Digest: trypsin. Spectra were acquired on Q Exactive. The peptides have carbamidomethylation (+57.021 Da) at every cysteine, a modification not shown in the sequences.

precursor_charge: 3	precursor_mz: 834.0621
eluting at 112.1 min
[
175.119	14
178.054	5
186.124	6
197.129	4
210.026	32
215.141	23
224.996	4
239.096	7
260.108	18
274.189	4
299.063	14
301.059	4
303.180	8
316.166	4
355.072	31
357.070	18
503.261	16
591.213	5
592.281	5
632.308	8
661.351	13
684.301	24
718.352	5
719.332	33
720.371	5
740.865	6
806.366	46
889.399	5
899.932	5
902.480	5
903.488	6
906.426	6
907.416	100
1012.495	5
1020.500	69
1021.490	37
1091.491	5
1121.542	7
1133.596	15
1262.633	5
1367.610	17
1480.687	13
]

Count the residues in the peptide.
Residue count: 22.

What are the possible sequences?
{"MQDSEGKPFAFEILTSSEAEQR": "confident, 99%"}

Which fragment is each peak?
175.119 y1 | 186.124 internal GK | 197.129 internal LT-H2O | 215.141 internal LT | 260.108 b2 | 303.180 y2 | 316.166 internal PFA | 503.261 y4 | 591.213 b5 | 592.281 internal PFAFE | 632.308 y5 | 684.301 b12 2+ | 719.332 y6 | 740.865 y13 2+ | 806.366 y7 | 889.399 y8-H2O | 907.416 y8 | 1020.500 y9 | 1091.491 b10 | 1133.596 y10 | 1262.633 y11 | 1367.610 b12 | 1480.687 b13

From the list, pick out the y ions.
y1, y2, y4, y5, y6, y7, y8, y9, y10, y11 and y13.

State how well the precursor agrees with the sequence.
The calculated m/z is 834.0602, so the error is +2.3 ppm.

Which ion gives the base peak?
m/z 907.416 = y8; the last 8 residues (TSSEAEQR), charge 1+.

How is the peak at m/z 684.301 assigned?
That's b12 2+ at m/z 684.301, in other words the first 12 residues (MQDSEGKPFAFE), charge 2+.